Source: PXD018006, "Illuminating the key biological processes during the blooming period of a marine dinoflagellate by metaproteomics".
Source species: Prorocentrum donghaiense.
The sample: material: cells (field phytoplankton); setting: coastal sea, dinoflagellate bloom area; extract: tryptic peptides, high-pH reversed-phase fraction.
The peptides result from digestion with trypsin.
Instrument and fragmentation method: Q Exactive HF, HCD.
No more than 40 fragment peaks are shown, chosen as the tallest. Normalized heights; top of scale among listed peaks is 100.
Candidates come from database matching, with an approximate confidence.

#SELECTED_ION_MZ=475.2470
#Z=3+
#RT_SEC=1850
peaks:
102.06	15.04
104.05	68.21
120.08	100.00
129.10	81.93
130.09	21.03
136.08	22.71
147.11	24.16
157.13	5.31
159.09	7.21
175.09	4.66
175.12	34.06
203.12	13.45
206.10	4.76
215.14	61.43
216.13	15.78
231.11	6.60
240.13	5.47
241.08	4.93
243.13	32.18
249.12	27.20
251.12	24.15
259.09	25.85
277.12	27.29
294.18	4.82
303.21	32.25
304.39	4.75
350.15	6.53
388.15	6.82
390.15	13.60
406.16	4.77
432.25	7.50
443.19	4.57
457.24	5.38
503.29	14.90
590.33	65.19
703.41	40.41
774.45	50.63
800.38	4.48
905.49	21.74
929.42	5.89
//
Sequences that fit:
  IEEFMALSAEKR: very high, 99%
Molecular formula: C62H102N16O20S; Matched intensity: 66%; Bond coverage: 9 of 11; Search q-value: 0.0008; Protein: Uncharacterized protein (PCOR1329_LOCUS47483, A0ABN9UCZ9); Position in protein: 127-138
Peaks accounted for: 102.06 = imm. E, 104.05 = imm. M, 120.08 = imm. F, 175.12 = y1, 215.14 = a2, 243.13 = b2, 249.12 = int EF-CO, 277.12 = int EF, 303.21 = y2, 350.15 = int FMA, 388.15 = int EEF-H2O, 406.16 = int EEF, 432.25 = y3, 503.29 = y4, 590.33 = y5, 703.41 = y6, 774.45 = y7, 905.49 = y8